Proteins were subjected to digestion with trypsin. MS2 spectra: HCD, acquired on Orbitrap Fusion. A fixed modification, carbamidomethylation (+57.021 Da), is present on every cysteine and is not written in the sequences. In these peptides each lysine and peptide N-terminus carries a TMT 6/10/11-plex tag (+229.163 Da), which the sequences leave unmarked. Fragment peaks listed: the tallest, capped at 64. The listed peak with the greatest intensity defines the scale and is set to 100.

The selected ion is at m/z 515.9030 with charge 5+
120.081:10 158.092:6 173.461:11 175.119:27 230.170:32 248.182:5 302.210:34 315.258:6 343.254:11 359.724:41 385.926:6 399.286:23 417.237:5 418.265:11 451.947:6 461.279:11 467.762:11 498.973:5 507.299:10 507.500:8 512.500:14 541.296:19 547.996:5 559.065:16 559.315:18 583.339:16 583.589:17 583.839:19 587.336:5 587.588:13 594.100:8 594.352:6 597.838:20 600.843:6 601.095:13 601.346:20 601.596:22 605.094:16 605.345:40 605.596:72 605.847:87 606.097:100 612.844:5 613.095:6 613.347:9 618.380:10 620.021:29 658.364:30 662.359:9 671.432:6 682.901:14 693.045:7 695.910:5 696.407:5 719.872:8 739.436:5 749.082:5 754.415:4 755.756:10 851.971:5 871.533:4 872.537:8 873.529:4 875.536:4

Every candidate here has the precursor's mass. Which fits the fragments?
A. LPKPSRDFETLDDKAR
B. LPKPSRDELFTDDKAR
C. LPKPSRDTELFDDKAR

B, that is, LPKPSRDELFTDDKAR. The b and y ion matches total 11 for A, 17 for B and 12 for C.

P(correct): 99%
Assignments: 120.081 is Imm-F, 158.092 is y1-NH3, 175.119 is y1, 230.170 is cleaved tag, 302.210 is y3++, 315.258 is a1, 343.254 is b1, 359.724 is y4++, 399.286 is b3++, 417.237 is y5++, 418.265 is b7+++, 461.279 is b8+++, 467.762 is y6++, 498.973 is b9+++, 512.500 is parent-NH3^5, 541.296 is y7++, 547.996 is b10+++, 597.838 is y8++, 618.380 is b7-NH3++, 620.021 is b12+++, 658.364 is b13+++, 662.359 is y9++, 682.901 is b8-NH3++, 719.872 is y10++, 739.436 is b9-NH3++